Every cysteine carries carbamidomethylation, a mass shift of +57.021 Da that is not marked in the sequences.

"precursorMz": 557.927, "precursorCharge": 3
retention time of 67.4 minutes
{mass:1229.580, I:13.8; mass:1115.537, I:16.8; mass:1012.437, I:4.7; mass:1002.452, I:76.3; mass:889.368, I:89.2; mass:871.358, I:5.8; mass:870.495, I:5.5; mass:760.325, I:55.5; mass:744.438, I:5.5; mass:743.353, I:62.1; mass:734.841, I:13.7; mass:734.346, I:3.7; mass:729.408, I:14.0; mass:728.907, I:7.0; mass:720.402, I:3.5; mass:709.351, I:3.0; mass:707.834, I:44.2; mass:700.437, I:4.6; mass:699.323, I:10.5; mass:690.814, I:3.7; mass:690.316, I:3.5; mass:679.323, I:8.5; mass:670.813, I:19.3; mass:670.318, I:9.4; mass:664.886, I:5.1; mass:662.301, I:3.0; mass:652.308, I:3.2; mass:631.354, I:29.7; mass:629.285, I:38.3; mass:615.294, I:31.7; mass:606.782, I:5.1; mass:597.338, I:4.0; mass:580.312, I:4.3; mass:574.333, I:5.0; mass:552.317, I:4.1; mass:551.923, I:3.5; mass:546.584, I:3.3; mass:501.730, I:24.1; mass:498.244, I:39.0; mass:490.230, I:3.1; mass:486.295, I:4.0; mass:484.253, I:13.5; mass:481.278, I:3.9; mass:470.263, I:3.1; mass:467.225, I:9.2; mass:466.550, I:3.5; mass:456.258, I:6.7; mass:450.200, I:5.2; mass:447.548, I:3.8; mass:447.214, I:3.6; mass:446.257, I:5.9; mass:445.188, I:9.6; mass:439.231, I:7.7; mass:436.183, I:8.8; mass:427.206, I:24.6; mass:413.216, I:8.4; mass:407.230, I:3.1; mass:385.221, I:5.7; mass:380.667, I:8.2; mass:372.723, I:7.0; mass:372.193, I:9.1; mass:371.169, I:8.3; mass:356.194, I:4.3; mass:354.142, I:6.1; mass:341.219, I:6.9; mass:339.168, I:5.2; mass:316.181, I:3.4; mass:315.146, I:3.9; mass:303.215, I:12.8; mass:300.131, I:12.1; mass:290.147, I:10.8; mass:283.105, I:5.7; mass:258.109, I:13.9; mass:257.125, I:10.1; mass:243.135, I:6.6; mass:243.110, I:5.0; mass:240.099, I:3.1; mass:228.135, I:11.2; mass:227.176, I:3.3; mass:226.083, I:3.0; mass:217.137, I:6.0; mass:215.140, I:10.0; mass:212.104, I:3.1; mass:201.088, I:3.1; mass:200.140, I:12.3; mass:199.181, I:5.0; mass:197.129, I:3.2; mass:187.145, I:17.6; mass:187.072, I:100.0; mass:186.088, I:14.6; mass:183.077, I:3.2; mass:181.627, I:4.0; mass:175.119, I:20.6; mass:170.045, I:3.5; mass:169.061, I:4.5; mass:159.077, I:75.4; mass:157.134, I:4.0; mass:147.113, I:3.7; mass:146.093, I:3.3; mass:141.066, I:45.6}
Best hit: GEAGQNLLEMMAHDR [99%]
Mods: none
Formula: C67H110N22O24S2
Calculated mass: 1670.7505 Da
Backbone bonds with an ion: 13 of 14
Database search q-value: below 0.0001
Order not fixed by the main ion series: G1-E2
Interpreted peaks:
| m/z | ion |
|---|---|
| 175.119 | y1 |
| 290.147 | y2 |
| 427.206 | y3 |
| 498.244 | y4 |
| 629.285 | y5 |
| 315.146 | y5(2+) |
| 760.325 | y6 |
| 380.667 | y6(2+) |
| 889.368 | y7 |
| 445.188 | y7(2+) |
| 1002.452 | y8 |
| 501.730 | y8(2+) |
| 1115.537 | y9 |
| 1229.580 | y10 |
| 615.294 | y10(2+) |
| 679.323 | y11(2+) |
| 707.834 | y12(2+) |
| 743.353 | y13(2+) |
| 187.072 | b2 |
| 258.109 | b3 |
| 670.318 | b7 |
| 871.358 | y7-H2O |
| 436.183 | y7-H2O(2+) |
| 606.782 | y10-NH3(2+) |
| 670.813 | y11-NH3(2+) |
| 699.323 | y12-NH3(2+) |
| 734.346 | y13-H2O(2+) |
| 734.841 | y13-NH3(2+) |
| 169.061 | b2-H2O |
| 240.099 | b3-H2O |
| 652.308 | b7-H2O |
| 159.077 | a2 |
| 551.923 | parent-H2O(3+) |
| 183.077 | EA-H2O internal |
| 186.088 | GQ internal |
| 199.181 | LL-CO internal |
| 200.140 | NL-CO internal |
| 201.088 | EA internal |
| 215.140 | LE-CO internal |
| 227.176 | LL internal |
| 228.135 | NL internal |
| 243.110 | QN internal |
| 243.135 | LE internal |
| 257.125 | AGQ internal |
| 300.131 | GQN internal |
| 341.219 | NLL internal |
| 356.194 | QNL internal |
| 371.169 | AGQN internal |
| 413.216 | GQNL internal |
| 470.263 | NLLE internal |

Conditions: Species of origin: Cricetulus griseus. Sample details: strain: CHO-K1GS (non-antibody producing); material: cell pellet; medium: CD FortiCHO with 4 mM L-glutamine; treatment: cycloheximide before harvest; dose: 100 µg/ml for 5 min; time: 96 h (exponential phase). The peptides come from proteins digested with trypsin. Instrument used: Orbitrap Eclipse. Fragmentation used: HCD.